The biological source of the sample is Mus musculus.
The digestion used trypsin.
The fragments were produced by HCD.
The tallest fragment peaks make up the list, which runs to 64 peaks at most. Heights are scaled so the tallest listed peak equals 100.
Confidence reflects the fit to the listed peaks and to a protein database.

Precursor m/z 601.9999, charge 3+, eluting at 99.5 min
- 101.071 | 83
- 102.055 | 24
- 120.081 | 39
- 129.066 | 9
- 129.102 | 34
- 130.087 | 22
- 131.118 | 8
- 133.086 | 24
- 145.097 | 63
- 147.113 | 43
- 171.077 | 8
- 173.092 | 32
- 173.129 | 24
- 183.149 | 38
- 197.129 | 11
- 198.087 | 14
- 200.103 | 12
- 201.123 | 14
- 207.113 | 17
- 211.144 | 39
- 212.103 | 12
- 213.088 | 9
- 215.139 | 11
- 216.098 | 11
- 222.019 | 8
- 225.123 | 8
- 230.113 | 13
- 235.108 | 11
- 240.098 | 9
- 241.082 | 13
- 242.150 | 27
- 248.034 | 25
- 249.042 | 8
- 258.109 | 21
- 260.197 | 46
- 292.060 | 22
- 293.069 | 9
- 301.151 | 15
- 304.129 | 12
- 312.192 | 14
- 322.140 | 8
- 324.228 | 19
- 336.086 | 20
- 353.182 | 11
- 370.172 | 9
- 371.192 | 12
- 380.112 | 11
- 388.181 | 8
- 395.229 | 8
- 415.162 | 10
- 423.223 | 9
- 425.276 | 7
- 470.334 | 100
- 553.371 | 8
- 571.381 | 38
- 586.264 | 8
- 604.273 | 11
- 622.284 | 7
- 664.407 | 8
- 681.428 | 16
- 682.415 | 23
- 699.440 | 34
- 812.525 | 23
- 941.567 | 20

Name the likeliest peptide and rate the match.
1. TAQSFSLQEIQTPIIK (0.99)

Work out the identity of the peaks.
101.071 is immonium Q | 102.055 is immonium E | 120.081 is immonium F | 129.102 is y1-H2O | 130.087 is y1-NH3 | 145.097 is a2 | 147.113 is y1 | 173.092 is b2 | 173.129 is internal SL-CO | 183.149 is internal PI-CO | 198.087 is internal QS-H2O | 200.103 is internal AQ | 201.123 is internal SL | 207.113 is internal SF-CO | 211.144 is internal PI | 212.103 is internal QT-H2O | 216.098 is internal QS | 230.113 is internal QT | 235.108 is internal SF | 240.098 is internal QE-H2O | 242.150 is internal LQ | 258.109 is internal QE | 260.197 is y2 | 301.151 is b3 | 304.129 is internal SFS-H2O | 312.192 is internal TPI | 322.140 is internal SFS | 324.228 is internal PII | 353.182 is internal LQE-H2O | 370.172 is b4-H2O | 371.192 is internal LQE | 388.181 is b4 | 425.276 is internal TPII | 470.334 is y4 | 553.371 is y5-H2O | 571.381 is y5 | 604.273 is b6-H2O | 622.284 is b6 | 681.428 is y6-H2O | 682.415 is y6-NH3 | 699.440 is y6 | 812.525 is y7 | 941.567 is y8

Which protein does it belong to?
Angiotensin-converting enzyme 2 (Ace2, Q8R0I0), residues 79 to 94.